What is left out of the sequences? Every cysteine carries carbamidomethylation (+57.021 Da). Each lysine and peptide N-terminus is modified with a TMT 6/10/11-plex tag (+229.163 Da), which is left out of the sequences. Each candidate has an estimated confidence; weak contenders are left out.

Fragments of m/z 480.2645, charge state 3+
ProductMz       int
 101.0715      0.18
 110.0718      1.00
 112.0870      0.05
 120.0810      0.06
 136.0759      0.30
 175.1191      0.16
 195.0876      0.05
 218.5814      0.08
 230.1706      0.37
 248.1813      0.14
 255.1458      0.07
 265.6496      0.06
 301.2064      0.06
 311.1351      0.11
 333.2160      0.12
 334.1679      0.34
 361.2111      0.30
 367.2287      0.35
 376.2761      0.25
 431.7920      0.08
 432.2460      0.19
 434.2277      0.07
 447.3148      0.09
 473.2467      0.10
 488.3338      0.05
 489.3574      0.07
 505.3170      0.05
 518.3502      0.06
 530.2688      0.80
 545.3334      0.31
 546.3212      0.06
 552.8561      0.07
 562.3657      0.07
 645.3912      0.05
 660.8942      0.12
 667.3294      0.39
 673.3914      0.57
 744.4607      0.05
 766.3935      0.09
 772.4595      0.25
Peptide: AMLQVHGGSGPR
Certainty: 99%
PTMs: only the fixed ones; Calculated monoisotopic mass: 1437.7714 Da; Share of listed intensity explained: 66%; Bonds covered: 8 of 11; Protein's organism: Rattus norvegicus; Residues the ladder does not order: G8-P11
Identified fragments: immonium Q 101.0715 | immonium H 110.0718 | immonium R-NH3 112.0870 | y1 175.1191 | int. HG 195.0876 | cleaved tag 230.1706 | y2-NH3 255.1458 | b1 301.2064 | y7^2 334.1679 | b2 432.2460 | y5 473.2467 | y6 530.2688 | b3 545.3334 | y7 667.3294 | b4 673.3914 | a5 744.4607 | y8 766.3935 | b5 772.4595

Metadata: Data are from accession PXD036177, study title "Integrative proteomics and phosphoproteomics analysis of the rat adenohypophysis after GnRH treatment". Organism: Rattus norvegicus. Experimental condition: material: adenohypophysis; multiplexed conditions: negative control and GnRH (gonadorelin) treated. The proteins were cleaved with trypsin. The fragmentation method was HCD, and the measurements were made on Q Exactive HF.